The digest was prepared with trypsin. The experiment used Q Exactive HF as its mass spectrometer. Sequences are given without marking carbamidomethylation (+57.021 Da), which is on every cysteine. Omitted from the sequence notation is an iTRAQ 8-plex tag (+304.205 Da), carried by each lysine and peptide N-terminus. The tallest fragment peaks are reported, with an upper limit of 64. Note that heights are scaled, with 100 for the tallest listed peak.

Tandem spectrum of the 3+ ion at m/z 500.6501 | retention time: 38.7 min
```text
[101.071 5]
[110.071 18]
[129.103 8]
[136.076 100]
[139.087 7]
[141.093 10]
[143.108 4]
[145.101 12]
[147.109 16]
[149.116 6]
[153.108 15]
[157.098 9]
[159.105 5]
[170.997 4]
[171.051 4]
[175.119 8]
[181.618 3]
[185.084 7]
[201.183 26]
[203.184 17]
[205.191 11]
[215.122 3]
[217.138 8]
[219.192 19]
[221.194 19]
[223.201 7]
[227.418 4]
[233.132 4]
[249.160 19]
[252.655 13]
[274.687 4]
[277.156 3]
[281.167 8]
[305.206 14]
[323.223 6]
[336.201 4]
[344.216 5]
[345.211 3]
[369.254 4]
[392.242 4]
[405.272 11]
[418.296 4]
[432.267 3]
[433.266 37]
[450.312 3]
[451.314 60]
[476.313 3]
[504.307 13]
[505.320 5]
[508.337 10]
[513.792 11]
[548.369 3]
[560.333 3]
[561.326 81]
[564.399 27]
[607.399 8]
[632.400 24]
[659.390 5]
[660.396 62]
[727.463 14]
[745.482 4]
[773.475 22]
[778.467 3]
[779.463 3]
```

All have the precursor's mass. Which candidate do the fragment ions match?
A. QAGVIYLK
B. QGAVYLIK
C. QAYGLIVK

Option A, QAGVIYLK. Per candidate, the matched b and y ions number 8 for A, 5 for B and 3 for C.

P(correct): 0.99
Identified fragments:
451.314 y1
564.399 y2
727.463 y3
433.266 b1
504.307 b2
561.326 b3
660.396 b4
773.475 b5
405.272 a1
476.313 a2
632.400 a4
745.482 a5
129.103 internal GV-CO
157.098 internal GV
101.071 imm(Q)
136.076 imm(Y)